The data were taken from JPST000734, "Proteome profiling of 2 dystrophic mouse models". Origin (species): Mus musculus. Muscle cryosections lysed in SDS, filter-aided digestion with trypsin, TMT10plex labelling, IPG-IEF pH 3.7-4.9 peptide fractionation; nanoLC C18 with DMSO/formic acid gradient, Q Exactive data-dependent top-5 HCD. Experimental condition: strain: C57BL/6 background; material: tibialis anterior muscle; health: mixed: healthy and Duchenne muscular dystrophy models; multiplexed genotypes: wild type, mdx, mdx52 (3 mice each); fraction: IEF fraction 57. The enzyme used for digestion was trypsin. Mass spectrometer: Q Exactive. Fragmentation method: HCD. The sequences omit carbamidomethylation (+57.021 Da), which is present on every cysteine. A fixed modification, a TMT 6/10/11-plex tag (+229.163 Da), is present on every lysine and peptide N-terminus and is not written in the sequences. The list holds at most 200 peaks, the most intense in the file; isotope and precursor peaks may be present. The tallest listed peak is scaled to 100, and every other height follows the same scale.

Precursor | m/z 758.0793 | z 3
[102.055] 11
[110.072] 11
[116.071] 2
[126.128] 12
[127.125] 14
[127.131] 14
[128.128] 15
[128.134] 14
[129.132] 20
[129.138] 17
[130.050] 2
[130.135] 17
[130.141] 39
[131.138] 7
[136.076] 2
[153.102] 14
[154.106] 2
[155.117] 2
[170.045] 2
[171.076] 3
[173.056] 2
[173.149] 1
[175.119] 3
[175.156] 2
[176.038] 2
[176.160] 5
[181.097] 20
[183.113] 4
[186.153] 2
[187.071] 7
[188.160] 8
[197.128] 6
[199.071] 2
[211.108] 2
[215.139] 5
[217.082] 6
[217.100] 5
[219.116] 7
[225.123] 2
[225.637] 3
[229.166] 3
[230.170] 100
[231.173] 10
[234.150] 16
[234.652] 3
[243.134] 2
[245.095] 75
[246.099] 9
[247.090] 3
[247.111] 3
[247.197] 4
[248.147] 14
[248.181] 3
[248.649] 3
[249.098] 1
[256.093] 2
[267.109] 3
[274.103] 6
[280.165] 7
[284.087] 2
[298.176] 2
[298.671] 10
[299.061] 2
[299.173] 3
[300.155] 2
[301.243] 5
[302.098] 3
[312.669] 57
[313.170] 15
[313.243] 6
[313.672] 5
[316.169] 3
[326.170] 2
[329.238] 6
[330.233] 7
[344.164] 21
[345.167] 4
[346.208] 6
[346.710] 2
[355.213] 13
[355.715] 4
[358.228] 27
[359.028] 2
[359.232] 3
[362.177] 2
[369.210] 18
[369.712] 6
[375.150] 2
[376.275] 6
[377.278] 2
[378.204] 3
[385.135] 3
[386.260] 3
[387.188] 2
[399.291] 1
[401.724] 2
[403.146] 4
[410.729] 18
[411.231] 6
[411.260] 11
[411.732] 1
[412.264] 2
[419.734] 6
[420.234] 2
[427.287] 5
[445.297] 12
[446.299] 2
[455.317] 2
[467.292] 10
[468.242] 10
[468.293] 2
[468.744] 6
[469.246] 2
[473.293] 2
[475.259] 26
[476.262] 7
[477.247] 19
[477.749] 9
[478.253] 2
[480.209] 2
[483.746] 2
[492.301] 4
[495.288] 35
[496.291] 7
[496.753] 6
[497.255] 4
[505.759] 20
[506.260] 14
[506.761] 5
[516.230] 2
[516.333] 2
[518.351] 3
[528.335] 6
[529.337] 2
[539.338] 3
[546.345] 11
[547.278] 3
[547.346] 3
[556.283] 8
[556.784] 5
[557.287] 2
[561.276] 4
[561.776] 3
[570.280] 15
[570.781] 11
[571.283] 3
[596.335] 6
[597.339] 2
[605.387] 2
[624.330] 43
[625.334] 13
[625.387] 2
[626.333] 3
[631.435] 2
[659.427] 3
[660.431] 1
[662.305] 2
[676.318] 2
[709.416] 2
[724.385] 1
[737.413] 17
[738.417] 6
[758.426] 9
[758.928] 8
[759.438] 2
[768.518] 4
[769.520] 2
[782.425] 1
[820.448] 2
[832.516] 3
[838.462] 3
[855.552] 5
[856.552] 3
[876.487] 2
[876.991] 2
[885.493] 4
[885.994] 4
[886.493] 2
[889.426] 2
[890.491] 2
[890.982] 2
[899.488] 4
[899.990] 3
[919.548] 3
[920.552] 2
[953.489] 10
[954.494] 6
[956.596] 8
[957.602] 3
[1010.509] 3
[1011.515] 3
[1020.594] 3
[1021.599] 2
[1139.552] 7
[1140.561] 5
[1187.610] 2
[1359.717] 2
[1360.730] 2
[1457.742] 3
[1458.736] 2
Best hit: QHEITDGEITSKPM(ox)VL
Reliability: 95%
Modified residues: oxidation on M14; Molecular formula: C93[13C]8H168N22[15N]2O32S; Monoisotopic mass: 2271.2186 Da; Precursor error: -1.1 ppm; Share of listed intensity explained: 79%; Bond coverage: 13 of 15; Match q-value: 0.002; From protein: Sarcalumenin (Srl, Q7TQ48); Precursor neutral mass: 2271.216 Da; Residues the ladder does not order: M14-L16
Peak assignments:
m/z 378.20: y3
m/z 475.26: y4
m/z 832.52: y5
m/z 919.55: y6
m/z 1020.59: y7
m/z 358.23: b1
m/z 495.29: b2
m/z 248.15: b2²⁺
m/z 624.33: b3
m/z 312.67: b3²⁺
m/z 737.41: b4
m/z 369.21: b4²⁺
m/z 838.46: b5
m/z 419.73: b5²⁺
m/z 953.49: b6
m/z 477.25: b6²⁺
m/z 1010.51: b7
m/z 505.76: b7²⁺
m/z 1139.55: b8
m/z 570.28: b8²⁺
m/z 899.49: b12²⁺
m/z 411.26: y4-CH4SO
m/z 768.52: y5-CH4SO
m/z 855.55: y6-CH4SO
m/z 956.60: y7-CH4SO
m/z 820.45: b5-H2O
m/z 410.73: b5-H2O²⁺
m/z 468.24: b6-H2O²⁺
m/z 496.75: b7-H2O²⁺
m/z 561.28: b8-H2O²⁺
m/z 890.49: b12-H2O²⁺
m/z 330.23: a1
m/z 467.29: a2
m/z 596.34: a3
m/z 709.42: a4
m/z 173.06: int(DG)
m/z 187.07: int(GE)
m/z 197.13: int(IT-H2O)
m/z 199.07: int(TD-H2O)
m/z 215.14: int(IT)
m/z 217.08: int(TD)
m/z 217.10: int(PM(ox)-CO)
m/z 219.12: int(M(ox)V-CO)
m/z 225.12: int(EI-H2O)
m/z 243.13: int(EI)
m/z 245.10: int(PM(ox))
m/z 247.11: int(M(ox)V)
m/z 249.10: int(HE-H2O)
m/z 256.09: int(TDG-H2O)
m/z 267.11: int(HE)
m/z 274.10: int(TDG)
m/z 284.09: int(DGE-H2O)
m/z 300.16: int(GEI)
m/z 302.10: int(DGE)
m/z 344.16: int(PM(ox)V)
m/z 387.19: int(ITDG)
m/z 403.15: int(TDGE)
m/z 427.29: int(SK-H2O)
m/z 445.30: int(SK)
m/z 455.32: int(KP)
m/z 528.34: int(TSK-H2O)
m/z 546.35: int(TSK)
m/z 659.43: int(ITSK)
m/z 102.06: immonium E
m/z 110.07: immonium H
m/z 230.17: cleaved tag
m/z 126.13: reporter ion
m/z 127.13: reporter ion
m/z 127.13: reporter ion
m/z 128.13: reporter ion
m/z 128.13: reporter ion
m/z 129.13: reporter ion
m/z 129.14: reporter ion
m/z 130.14: reporter ion
m/z 130.14: reporter ion
m/z 131.14: reporter ion
m/z 231.17: cleaved tag 13C
m/z 246.10: int(PM(ox)) 13C
m/z 248.65: b2²⁺ 13C
m/z 313.17: b3²⁺ 13C
m/z 313.67: b3²⁺ 13C2
m/z 345.17: int(PM(ox)V) 13C
m/z 359.23: b1 13C
m/z 369.71: b4²⁺ 13C
m/z 411.23: b5-H2O²⁺ 13C
m/z 411.73: b5-H2O²⁺ 13C2
m/z 412.26: y4-CH4SO 13C
m/z 420.23: b5²⁺ 13C
m/z 446.30: int(SK) 13C
m/z 468.29: a2 13C
m/z 468.74: b6-H2O²⁺ 13C
m/z 469.25: b6-H2O²⁺ 13C2
m/z 476.26: y4 13C
m/z 477.75: b6²⁺ 13C
m/z 478.25: b6²⁺ 13C2
m/z 496.29: b2 13C
m/z 497.26: b7-H2O²⁺ 13C
m/z 506.26: b7²⁺ 13C
m/z 506.76: b7²⁺ 13C2
m/z 529.34: int(TSK-H2O) 13C
m/z 547.35: int(TSK) 13C
m/z 561.78: b8-H2O²⁺ 13C
m/z 570.78: b8²⁺ 13C
m/z 571.28: b8²⁺ 13C2
m/z 597.34: a3 13C
m/z 625.33: b3 13C
m/z 626.33: b3 13C2
m/z 660.43: int(ITSK) 13C
m/z 738.42: b4 13C
m/z 769.52: y5-CH4SO 13C
m/z 856.55: y6-CH4SO 13C
m/z 899.99: b12²⁺ 13C
m/z 920.55: y6 13C
m/z 954.49: b6 13C
m/z 957.60: y7-CH4SO 13C
m/z 1011.52: b7 13C
m/z 1021.60: y7 13C
m/z 1140.56: b8 13C